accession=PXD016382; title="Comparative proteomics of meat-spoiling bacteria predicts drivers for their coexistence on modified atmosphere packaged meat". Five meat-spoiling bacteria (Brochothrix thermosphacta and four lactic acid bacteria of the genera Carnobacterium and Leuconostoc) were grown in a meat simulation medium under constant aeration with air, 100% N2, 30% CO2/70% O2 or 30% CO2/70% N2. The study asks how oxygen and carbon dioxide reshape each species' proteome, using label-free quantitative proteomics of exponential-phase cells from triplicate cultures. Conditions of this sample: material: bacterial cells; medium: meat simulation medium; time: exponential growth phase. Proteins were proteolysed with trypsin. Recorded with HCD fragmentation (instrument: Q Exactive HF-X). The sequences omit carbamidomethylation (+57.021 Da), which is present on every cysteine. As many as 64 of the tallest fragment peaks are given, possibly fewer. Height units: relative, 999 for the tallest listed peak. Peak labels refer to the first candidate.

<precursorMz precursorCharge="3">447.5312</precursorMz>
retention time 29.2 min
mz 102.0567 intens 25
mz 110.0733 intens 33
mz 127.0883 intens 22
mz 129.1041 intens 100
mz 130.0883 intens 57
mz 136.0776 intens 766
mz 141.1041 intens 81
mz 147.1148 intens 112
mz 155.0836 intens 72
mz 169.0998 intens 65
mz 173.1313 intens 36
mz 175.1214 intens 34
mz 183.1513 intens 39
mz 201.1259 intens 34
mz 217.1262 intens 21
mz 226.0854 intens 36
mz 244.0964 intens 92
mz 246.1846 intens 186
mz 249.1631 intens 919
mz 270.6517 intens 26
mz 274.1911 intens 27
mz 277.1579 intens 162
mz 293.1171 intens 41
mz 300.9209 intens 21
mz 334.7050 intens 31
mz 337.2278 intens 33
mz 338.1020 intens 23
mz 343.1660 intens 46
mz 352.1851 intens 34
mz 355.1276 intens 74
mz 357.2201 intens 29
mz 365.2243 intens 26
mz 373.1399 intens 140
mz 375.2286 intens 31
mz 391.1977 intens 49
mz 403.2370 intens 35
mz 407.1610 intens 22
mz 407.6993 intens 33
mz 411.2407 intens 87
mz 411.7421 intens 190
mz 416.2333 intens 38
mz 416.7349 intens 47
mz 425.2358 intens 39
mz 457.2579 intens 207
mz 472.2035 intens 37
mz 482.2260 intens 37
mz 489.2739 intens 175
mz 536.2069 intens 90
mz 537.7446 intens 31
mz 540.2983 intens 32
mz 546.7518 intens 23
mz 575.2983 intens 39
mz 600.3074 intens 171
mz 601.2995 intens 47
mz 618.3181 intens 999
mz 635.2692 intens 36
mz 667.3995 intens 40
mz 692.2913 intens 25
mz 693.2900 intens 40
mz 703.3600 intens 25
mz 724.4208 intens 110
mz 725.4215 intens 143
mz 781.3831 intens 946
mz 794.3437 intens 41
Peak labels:
E immonium: 102.0567
H immonium: 110.0733
Y immonium: 136.0776
y1: 175.1214
y4++: 270.6517
y2: 274.1911
y5++: 352.1851
y3: 403.2370
y6-H2O++: 407.6993
y7++: 482.2260
y8-H2O++: 537.7446
y4: 540.2983
y8++: 546.7518
y5: 703.3600
Possible sequences:
1. M(+15.99)TEMEYHEVR	0.95
Molecular formula: C55H85N15O20S2 | Monoisotopic mass: 1339.5537 Da | Explained intensity: 16% | Cleavages seen: 7 of 9 | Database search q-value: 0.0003 | From protein: Endonuclease MutS2 (mutS2, A0AAW9JPK1) | Protein positions: 531-540 | Taxon: Carnobacterium maltaromaticum | Precursor neutral mass: 1339.572 Da | Order not shown by the fragments: M1-T2, M4-E5